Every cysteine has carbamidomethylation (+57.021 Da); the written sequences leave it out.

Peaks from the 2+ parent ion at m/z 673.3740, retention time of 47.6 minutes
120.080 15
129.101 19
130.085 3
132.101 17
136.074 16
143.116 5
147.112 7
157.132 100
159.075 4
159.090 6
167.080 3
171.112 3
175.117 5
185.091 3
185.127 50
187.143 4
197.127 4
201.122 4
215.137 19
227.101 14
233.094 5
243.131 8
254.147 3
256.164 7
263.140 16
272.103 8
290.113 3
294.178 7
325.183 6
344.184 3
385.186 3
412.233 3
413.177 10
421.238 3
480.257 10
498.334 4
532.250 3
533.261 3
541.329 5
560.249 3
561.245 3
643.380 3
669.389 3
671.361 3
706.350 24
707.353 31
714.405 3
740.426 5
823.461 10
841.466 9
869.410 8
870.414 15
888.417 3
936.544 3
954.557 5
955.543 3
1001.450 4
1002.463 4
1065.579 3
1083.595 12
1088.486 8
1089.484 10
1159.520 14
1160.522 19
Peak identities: 132.101 (y1) | 263.140 (y2) | 171.112 (b2) | 541.329 (b5) | 669.389 (b6) | 740.426 (b7) | 841.466 (b8) | 421.238 (b8 2+) | 954.557 (b9) | 1083.595 (b10) | 823.461 (b8-H2O) | 412.233 (b8-H2O 2+) | 936.544 (b9-H2O) | 1065.579 (b10-H2O) | 143.116 (a2)
Leading candidate: GLKLEQATIEML
Probability: 0.50
Not ruled out: GLKLEQATLEML (0.50)
Mass alone cannot separate the I and L versions.
Neutral mass: 1344.733 Da

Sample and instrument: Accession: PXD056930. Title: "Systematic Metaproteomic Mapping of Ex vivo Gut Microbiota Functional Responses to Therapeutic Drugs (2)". Conditions of this sample: organism: human gut metagenome; material: feces (ex vivo cultured gut microbiota). Digest: trypsin. MS/MS on Orbitrap Exploris 480, fragmentation by HCD.